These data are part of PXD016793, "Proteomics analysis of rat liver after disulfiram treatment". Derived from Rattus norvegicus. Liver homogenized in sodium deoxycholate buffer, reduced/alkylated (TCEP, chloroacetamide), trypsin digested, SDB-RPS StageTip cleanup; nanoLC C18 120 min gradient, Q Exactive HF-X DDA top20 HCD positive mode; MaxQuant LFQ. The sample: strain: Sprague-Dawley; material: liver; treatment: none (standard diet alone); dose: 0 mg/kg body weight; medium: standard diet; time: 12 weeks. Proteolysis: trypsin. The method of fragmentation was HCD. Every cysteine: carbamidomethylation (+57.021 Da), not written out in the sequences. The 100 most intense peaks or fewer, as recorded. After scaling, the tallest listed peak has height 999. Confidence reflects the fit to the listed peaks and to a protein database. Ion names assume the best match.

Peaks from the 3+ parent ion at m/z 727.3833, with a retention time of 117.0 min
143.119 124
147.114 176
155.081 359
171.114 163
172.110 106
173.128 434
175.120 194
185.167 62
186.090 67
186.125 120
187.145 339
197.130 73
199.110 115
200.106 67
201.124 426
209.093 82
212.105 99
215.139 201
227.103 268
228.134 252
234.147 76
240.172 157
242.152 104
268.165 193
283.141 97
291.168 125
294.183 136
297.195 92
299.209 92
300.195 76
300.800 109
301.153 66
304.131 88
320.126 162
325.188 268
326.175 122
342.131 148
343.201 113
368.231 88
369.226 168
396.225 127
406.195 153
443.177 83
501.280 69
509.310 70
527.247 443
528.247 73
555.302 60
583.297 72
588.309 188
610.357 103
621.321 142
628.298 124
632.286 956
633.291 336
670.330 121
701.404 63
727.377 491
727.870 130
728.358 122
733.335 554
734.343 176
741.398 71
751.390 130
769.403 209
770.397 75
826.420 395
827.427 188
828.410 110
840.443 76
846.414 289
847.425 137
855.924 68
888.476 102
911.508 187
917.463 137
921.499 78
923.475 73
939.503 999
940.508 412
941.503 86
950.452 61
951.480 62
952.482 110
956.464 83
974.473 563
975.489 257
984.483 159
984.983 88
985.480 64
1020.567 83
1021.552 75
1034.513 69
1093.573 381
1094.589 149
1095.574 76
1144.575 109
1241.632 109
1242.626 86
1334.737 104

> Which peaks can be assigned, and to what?
939.50 -> b9 | 632.29 -> y6 | 974.47 -> y10 | 733.34 -> y7 | 727.38 -> precursor^3 | 527.25 -> int PEDGK | 940.51 -> b9 13C | 826.42 -> b8 | 1093.57 -> b11 | 155.08 -> int PG | 187.15 -> int LT-28 | 633.29 -> y6 13C | 846.41 -> y8 | 227.10 -> int PE | 325.19 -> int GLPG | 228.13 -> int GLG | 769.40 -> b7 | 215.14 -> int LT | 268.17 -> int GLP | 827.43 -> b8 13C | 911.51 -> a9 | 734.34 -> y7 13C | 171.11 -> b2 | 406.20 -> y4 | 342.13 -> int PED | 621.32 -> y13^2 | 917.46 -> y9 | 847.43 -> y8 13C | 751.39 -> b7-18 | 396.23 -> int PGLGA | 291.17 -> y3 | 143.12 -> a2 | 670.33 -> b6 | 186.13 -> int GK | 828.41 -> y8-18 | 1144.58 -> y12 | 1241.63 -> y13 | 1334.74 -> b14 | 242.15 -> int LGA | 1242.63 -> y13 13C | 941.50 -> b9 13C2 | 443.18 -> int TPED | 956.46 -> y10-18 | 209.09 -> int PE-18 | 921.50 -> b9-18 | 234.15 -> y2 | 528.25 -> int PEDGK 13C | 197.13 -> int LT-18 | 923.48 -> y19-17^2 | 583.30 -> b5 | 741.40 -> a7 | 509.31 -> int PGLGAL | 301.15 -> int DGK | 555.30 -> a5

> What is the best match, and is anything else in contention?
{"AVFQHSVGLPGLGALTPEDGKS": 0.99}

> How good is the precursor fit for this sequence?
A theoretical m/z of 727.3831 puts the error at +0.3 ppm.